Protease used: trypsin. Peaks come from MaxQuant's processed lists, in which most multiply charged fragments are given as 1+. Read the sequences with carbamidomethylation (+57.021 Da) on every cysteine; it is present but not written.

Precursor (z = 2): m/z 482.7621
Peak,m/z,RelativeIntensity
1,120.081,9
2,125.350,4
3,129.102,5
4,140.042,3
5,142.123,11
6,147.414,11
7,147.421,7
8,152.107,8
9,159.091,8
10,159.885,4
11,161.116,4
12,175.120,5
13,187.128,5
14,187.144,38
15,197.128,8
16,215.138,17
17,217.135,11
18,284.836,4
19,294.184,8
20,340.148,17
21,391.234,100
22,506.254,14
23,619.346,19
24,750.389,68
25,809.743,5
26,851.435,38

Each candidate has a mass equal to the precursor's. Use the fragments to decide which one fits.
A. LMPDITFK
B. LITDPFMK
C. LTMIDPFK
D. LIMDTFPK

Option C. b and y ions matched: 2 for A, 1 for B, 7 for C and 2 for D.

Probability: 99%
Annotated peaks:
120.081 → imm F
129.102 → y1-H2O
187.144 → a2
197.128 → b2-H2O
215.138 → b2
294.184 → y2
391.234 → y3
506.254 → y4
619.346 → y5
750.389 → y6
851.435 → y7